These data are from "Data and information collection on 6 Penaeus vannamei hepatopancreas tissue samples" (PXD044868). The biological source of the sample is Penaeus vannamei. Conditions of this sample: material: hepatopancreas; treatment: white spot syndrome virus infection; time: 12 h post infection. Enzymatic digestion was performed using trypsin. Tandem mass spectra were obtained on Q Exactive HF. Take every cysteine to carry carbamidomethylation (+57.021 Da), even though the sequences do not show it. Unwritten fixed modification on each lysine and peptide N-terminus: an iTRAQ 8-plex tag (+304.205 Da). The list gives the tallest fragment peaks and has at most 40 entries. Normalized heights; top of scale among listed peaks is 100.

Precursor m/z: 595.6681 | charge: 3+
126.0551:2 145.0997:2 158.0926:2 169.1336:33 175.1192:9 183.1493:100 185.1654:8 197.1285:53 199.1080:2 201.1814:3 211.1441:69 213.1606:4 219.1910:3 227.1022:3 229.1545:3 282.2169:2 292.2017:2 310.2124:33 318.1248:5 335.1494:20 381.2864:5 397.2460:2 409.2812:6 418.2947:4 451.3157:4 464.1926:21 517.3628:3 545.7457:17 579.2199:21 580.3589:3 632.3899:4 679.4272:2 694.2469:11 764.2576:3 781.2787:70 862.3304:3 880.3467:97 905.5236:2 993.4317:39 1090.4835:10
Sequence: LVDM[Oxidation]TPEVEK
ID confidence: good
Other contenders: n/a
Modifications: oxidation on M4 | Mass error: -1.5 ppm | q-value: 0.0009 | Protein match: Uncharacterized protein (C7M84_014945, A0A423SS33) | Position in protein: 68-77 | Organism: Penaeus vannamei | Residues the ladder does not order: M4-T5, P6-E7
Assigned peaks:
- 418.29: b1
- 451.32: y1
- 632.39: b3
- 580.36: y2
- 517.36: b2
- 679.43: y3
- 905.52: y5